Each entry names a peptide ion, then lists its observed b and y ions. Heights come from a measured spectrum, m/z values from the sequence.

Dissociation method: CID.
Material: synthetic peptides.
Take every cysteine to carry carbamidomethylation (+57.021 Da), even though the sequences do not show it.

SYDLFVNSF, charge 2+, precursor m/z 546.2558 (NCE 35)
mz:166.086 int:48 [y1]
mz:251.103 int:5 [b2]
mz:253.118 int:14 [y2]
mz:366.130 int:13 [b3]
mz:367.161 int:96 [y3]
mz:466.230 int:95 [y4]
mz:479.214 int:40 [b4]
mz:613.298 int:53 [y5]
mz:626.282 int:82 [b5]
mz:725.350 int:100 [b6]
mz:726.382 int:48 [y6]
mz:839.393 int:6 [b7]
mz:841.409 int:5 [y7]
mz:926.425 int:81 [b8]

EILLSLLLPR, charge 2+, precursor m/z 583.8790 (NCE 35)
mz:175.119 int:3 [y1]
mz:243.134 int:10 [b2]
mz:272.172 int:71 [y2]
mz:356.218 int:12 [b3]
mz:385.256 int:100 [y3]
mz:406.274 int:2 [y7++]
mz:462.816 int:7 [y8++]
mz:469.302 int:13 [b4]
mz:498.340 int:48 [y4]
mz:556.334 int:9 [b5]
mz:611.424 int:26 [y5]
mz:669.418 int:17 [b6]
mz:698.456 int:76 [y6]
mz:782.502 int:53 [b7]
mz:811.540 int:26 [y7]
mz:895.586 int:45 [b8]
mz:924.624 int:26 [y8]

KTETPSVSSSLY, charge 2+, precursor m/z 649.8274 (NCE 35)
mz:295.165 int:13 [y2]
mz:359.193 int:7 [b3]
mz:382.197 int:5 [y3]
mz:415.716 int:4 [b8++]
mz:459.232 int:2 [b9++]
mz:460.240 int:69 [b4]
mz:469.229 int:9 [y4]
mz:502.748 int:9 [b10++]
mz:556.261 int:38 [y5]
mz:557.293 int:9 [b5]
mz:559.290 int:100 [b11++]
mz:742.362 int:2 [y7]
mz:743.393 int:80 [b7]
mz:830.425 int:16 [b8]
mz:839.415 int:65 [y8]
mz:917.457 int:15 [b9]
mz:940.462 int:11 [y9]
mz:1004.490 int:31 [b10]
mz:1117.573 int:47 [b11]

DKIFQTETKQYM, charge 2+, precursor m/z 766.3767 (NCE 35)
mz:244.129 int:5 [b2]
mz:313.122 int:13 [y2]
mz:357.213 int:14 [b3]
mz:441.180 int:5 [y3]
mz:450.710 int:1 [y7++]
mz:504.282 int:14 [b4]
mz:514.740 int:1 [y8++]
mz:546.290 int:2 [b9++]
mz:569.275 int:12 [y4]
mz:588.274 int:8 [y9++]
mz:610.320 int:32 [b10++]
mz:632.340 int:14 [b5]
mz:644.816 int:2 [y10++]
mz:670.323 int:26 [y5]
mz:691.851 int:100 [b11++]
mz:708.863 int:37 [y11++]
mz:733.388 int:9 [b6]
mz:799.365 int:9 [y6]
mz:862.430 int:20 [b7]
mz:900.413 int:26 [y7]
mz:963.478 int:14 [b8]
mz:1028.472 int:11 [y8]
mz:1091.573 int:34 [b9]
mz:1175.540 int:29 [y9]
mz:1219.632 int:18 [b10]
mz:1288.624 int:12 [y10]
mz:1382.695 int:1 [b11]

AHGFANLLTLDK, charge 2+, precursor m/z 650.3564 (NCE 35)
mz:209.103 int:24 [b2]
mz:262.140 int:4 [y2]
mz:266.125 int:6 [b3]
mz:375.224 int:4 [y3]
mz:413.193 int:5 [b4]
mz:476.271 int:12 [y4]
mz:484.230 int:5 [b5]
mz:589.356 int:5 [y5]
mz:598.273 int:2 [b6]
mz:614.838 int:39 [y11++]
mz:702.440 int:3 [y6]
mz:711.357 int:5 [b7]
mz:816.483 int:9 [y7]
mz:824.441 int:10 [b8]
mz:887.520 int:19 [y8]
mz:925.489 int:5 [b9]
mz:1034.588 int:13 [y9]
mz:1038.573 int:4 [b10]
mz:1091.609 int:100 [y10]
mz:1153.600 int:6 [b11]

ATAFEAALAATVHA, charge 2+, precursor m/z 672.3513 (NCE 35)
mz:227.114 int:12 [y2]
mz:244.129 int:1 [b3]
mz:326.182 int:6 [y3]
mz:427.230 int:100 [y4]
mz:498.267 int:51 [y5]
mz:520.240 int:2 [b5]
mz:550.790 int:1 [y11++]
mz:569.304 int:2 [y6]
mz:586.309 int:1 [y12++]
mz:591.277 int:10 [b6]
mz:627.828 int:44 [b13++]
mz:636.833 int:5 [y13++]
mz:662.314 int:7 [b7]
mz:682.388 int:18 [y7]
mz:753.425 int:22 [y8]
mz:775.398 int:4 [b8]
mz:824.462 int:1 [y9]
mz:846.436 int:48 [b9]
mz:917.473 int:82 [b10]
mz:1018.520 int:6 [b11]
mz:1100.573 int:9 [y11]
mz:1117.589 int:2 [b12]